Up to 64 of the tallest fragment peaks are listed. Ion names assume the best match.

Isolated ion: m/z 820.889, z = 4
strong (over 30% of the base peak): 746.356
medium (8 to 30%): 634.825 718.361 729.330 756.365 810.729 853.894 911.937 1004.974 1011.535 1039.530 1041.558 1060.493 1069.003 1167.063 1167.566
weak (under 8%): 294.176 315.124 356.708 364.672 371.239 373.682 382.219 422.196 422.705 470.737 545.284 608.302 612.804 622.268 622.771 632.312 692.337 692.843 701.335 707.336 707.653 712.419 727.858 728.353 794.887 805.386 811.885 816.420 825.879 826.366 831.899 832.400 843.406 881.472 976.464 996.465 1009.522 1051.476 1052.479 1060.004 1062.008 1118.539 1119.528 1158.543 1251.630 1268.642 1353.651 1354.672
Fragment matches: 371.239 = y3+; 712.419 = y6+; 1268.642 = y12+; 634.825 = y12++; 692.337 = y13++; 727.858 = y14++; 382.219 = b3+; 545.284 = b4+; 632.312 = b5+; 746.356 = b6+; 373.682 = b6++; 843.406 = b7+; 470.737 = b8++; 1039.530 = b9+; 612.804 = b11++; 1353.651 = b12+; 1009.522 = y10-NH3+; 728.353 = b6-H2O+; 729.330 = b6-NH3+; 718.361 = a6+; 1011.535 = a9+; 608.302 = internal PPVQGE; 692.843 = y13++ isotope
Sequence: RPQYSNPPVQGEVMENADNQGAGEQGRPVR
Match confidence: 0.90
Modifications: none | Elemental formula: C135H214N46O48S | Calculated mass: 3279.5439 Da | Bonds covered: 14 of 29 | Species: Mus musculus | Measured neutral mass: 3279.527 Da | Order not shown by the fragments: R1-Q3, Q10-G11, V13-N16, N19-E24, Q25-R27, P28-R30

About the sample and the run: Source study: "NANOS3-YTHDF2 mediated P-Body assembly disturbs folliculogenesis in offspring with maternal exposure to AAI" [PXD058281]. Sample: Mus musculus. The sample: extract: DDX6 immunoprecipitation. The sample was digested using trypsin. Acquired on Q Exactive HF with HCD.